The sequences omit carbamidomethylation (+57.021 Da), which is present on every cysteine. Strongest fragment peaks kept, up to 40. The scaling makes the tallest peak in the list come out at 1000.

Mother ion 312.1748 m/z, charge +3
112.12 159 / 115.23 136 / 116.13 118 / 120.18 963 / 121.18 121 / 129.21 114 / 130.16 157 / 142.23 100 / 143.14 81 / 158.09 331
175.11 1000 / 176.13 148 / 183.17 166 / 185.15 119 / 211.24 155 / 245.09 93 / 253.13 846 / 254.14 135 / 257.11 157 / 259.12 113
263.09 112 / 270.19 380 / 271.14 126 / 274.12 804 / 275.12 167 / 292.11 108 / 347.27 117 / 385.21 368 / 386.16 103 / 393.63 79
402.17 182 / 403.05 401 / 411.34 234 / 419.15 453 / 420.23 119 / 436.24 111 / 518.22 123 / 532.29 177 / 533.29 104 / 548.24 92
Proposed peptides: {"LRFDEVR": 0.99}
Molecular formula: C41H67N13O12
Monoisotopic mass: 933.5032 Da
Precursor error: -0.7 ppm
Explained intensity: 56%
Bond coverage: 6 of 6
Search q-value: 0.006
Residues whose order the peaks leave open: none
Explained peaks:
| m/z | ion |
|---|---|
| 120.18 | immonium F |
| 158.09 | y1-NH3 |
| 175.11 | y1 |
| 253.13 | b2-NH3 |
| 257.11 | y2-NH3 |
| 270.19 | b2 |
| 274.12 | y2 |
| 385.21 | y3-H2O |
| 411.34 | y6++ |
| 518.22 | y4 |
| 532.29 | b4 |

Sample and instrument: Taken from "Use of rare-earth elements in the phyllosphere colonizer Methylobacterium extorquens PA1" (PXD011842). The material is from Methylorubrum extorquens PA1. Sample details: strain: PA1; material: bacterial cells. The digestion used trypsin. MS instrument: Orbitrap Fusion | fragmentation: HCD. Fragment tolerance: 0.5 m/z.